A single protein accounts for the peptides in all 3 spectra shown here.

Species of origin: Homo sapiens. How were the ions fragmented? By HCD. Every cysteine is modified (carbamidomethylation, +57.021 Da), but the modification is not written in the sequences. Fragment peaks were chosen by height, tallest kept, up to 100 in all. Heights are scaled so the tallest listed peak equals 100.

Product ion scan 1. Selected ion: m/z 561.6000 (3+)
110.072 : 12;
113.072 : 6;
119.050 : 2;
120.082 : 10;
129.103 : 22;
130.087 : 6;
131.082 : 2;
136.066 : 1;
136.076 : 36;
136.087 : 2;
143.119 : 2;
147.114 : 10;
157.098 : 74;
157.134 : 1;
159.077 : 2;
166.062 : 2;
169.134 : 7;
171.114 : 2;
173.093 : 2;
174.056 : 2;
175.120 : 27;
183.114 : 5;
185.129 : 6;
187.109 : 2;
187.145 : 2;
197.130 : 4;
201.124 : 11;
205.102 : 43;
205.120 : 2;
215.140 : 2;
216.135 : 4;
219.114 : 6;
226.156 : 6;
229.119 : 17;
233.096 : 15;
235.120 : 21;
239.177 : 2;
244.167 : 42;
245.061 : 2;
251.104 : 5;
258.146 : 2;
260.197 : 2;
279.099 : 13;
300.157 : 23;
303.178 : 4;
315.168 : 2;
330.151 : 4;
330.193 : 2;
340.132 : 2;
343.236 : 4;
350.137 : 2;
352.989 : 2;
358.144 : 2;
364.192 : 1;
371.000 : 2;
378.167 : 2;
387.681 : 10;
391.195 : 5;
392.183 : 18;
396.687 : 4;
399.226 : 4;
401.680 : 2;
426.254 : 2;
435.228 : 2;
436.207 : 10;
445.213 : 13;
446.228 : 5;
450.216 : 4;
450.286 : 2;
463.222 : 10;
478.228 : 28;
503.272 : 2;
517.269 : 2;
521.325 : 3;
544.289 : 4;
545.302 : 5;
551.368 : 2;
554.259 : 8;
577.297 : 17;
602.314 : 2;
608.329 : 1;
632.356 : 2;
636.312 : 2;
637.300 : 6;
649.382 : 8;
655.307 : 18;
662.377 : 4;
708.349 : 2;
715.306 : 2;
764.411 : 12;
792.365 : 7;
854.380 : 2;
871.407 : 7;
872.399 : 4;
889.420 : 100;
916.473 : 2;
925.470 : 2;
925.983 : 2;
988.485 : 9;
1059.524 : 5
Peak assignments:
y7	889.420
a2	205.102
Y immonium	136.076
y1	175.120
int(DLA)	300.157
y5	655.307
int(YDL)	392.183
b2	233.096
y7^2	445.213
H immonium	110.072
y7-18^2	436.207
int(YDLA)	463.222
y6-18^2	387.681
y8	988.485
y4	554.259
y6	792.365
y7-18	871.407
y5-18	637.300
y9	1059.524
y6^2	396.687
int(DLAV)	399.226
y7-17	872.399
int(PHTSYE)	715.306
Proposed sequence: TMYDLAVPHTSYER (near certain)

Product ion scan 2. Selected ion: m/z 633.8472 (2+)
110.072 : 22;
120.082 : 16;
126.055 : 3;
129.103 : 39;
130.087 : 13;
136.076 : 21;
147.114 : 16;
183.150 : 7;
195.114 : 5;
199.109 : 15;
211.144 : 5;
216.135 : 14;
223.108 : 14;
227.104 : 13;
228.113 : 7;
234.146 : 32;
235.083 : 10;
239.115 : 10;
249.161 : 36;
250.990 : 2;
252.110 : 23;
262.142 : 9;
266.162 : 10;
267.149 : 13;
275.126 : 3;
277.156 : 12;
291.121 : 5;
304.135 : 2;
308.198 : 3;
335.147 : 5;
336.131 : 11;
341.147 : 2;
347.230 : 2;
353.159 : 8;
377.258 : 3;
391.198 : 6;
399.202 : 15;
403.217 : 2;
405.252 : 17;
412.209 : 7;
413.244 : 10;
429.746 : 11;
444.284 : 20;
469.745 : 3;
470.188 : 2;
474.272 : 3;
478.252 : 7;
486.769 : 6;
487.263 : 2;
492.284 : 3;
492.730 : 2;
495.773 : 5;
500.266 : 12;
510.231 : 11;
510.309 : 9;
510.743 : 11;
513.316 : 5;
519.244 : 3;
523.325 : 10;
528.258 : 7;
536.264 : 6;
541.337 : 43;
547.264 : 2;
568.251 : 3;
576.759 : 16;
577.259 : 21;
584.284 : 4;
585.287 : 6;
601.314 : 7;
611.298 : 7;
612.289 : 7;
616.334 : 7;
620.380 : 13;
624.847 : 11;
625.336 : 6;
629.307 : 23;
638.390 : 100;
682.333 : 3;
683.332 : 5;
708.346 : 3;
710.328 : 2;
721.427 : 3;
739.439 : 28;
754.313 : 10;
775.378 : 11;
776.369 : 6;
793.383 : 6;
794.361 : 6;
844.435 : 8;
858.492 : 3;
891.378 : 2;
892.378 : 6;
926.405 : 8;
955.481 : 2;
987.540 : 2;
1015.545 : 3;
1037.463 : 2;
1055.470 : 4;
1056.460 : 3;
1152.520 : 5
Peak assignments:
y6	638.390
y5	541.337
y1-18	129.103
a2	249.161
y2	234.146
y7	739.439
b5	629.307
int(NH)	252.110
H immonium	110.072
Y immonium	136.076
y4	444.284
int(PPPL)	405.252
y1	147.114
int(TP)	199.109
y2-18	216.135
y1-17	130.087
y6-18	620.380
a4	500.266
b2	277.156
y8-18^2	429.746
precursor-18^2	624.847
y5-18	523.325
int(HT)	239.115
int(NHT)	353.159
b5-18	611.298
int(PL-28)	183.150
b4	528.258
a5	601.314
b7^2	412.209
precursor-17^2	625.336
y9-18^2	486.769
b3	391.198
int(NHT-18)	335.147
int(PP)	195.114
int(PL)	211.144
y9^2	495.773
y7-18	721.427
y8-18	858.492
b9-18	1015.545
int(PPPLS)	492.284
int(PPL)	308.198
b6-18	708.346
y3	347.230
y9-17^2	487.263
Proposed sequence: YINHTPPPLSK (near certain)

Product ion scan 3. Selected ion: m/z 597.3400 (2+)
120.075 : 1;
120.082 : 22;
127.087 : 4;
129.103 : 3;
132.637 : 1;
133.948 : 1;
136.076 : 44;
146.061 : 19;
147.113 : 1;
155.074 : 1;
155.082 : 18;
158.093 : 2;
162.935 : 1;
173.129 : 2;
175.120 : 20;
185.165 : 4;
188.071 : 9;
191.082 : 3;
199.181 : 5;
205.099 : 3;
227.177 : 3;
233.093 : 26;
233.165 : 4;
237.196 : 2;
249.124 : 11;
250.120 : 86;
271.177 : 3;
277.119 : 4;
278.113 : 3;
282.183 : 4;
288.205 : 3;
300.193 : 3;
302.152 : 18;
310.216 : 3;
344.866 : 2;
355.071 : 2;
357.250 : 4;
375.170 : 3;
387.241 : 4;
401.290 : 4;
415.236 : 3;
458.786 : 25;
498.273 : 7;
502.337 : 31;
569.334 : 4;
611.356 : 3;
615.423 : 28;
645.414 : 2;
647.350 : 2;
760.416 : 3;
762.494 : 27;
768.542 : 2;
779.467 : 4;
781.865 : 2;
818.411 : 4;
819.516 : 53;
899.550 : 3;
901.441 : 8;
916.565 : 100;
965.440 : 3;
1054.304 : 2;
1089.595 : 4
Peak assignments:
y8	916.565
a2	250.120
y7	819.516
Y immonium	136.076
y4	502.337
y5	615.423
y6	762.494
y8^2	458.786
F immonium	120.082
y1	175.120
int(PG)	155.082
int(PGF)	302.152
int(IL-28)	199.181
y3	401.290
int(PG-28)	127.087
int(IL)	227.177
y2	288.205
b2	278.113
int(PGFL)	415.236
y8-17	899.550
int(GF)	205.099
b3	375.170
y2-17	271.177
y1-17	158.093
Proposed sequence: NYPGFLTILR (near certain)

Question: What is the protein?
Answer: THO complex subunit 2 (THOC2, Q8NI27).